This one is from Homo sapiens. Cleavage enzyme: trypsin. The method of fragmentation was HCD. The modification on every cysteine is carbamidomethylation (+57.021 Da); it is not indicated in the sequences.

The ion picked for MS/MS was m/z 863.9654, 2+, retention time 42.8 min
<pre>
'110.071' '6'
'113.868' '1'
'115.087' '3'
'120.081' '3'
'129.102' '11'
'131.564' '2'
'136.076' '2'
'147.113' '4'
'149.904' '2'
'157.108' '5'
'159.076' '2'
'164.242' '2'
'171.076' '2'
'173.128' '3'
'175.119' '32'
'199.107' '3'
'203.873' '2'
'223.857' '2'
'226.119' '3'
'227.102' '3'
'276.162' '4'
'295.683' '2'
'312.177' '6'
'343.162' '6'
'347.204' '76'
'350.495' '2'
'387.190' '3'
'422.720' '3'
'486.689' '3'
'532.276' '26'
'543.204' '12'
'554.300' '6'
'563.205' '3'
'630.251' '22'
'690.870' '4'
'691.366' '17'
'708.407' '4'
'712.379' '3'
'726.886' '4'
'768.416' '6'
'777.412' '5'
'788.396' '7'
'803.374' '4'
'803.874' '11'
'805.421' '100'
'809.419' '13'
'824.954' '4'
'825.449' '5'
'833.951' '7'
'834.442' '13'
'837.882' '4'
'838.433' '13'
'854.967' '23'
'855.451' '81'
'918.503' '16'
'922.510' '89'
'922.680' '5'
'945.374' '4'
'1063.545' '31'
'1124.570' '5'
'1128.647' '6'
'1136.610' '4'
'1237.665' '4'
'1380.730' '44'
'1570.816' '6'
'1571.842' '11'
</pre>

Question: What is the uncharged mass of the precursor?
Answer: 1725.916 Da, calculated as (m/z − 1.00728) × 2.

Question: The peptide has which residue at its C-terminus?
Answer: Arginine (R).

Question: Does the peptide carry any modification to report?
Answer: Negative.

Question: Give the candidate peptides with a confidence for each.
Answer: RGLYLSDIPLHDATR (confident, 99%)

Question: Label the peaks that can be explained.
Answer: 175.12 -> y1 | 276.16 -> y2 | 347.20 -> y3 | 712.38 -> y6 | 809.42 -> y7 | 922.51 -> y8 | 1124.57 -> y10 | 1237.67 -> y11 | 1570.82 -> y14 | 805.42 -> b7 | 918.50 -> b8 | 1128.65 -> b10 | 1380.73 -> b12 | 690.87 -> b12^2+ | 157.11 -> y1-H2O | 777.41 -> y14-NH3^2+ | 788.40 -> b7-NH3 | 854.97 -> p-H2O^2+ | 855.45 -> p-NH3^2+ | 110.07 -> imm. H | 136.08 -> imm. Y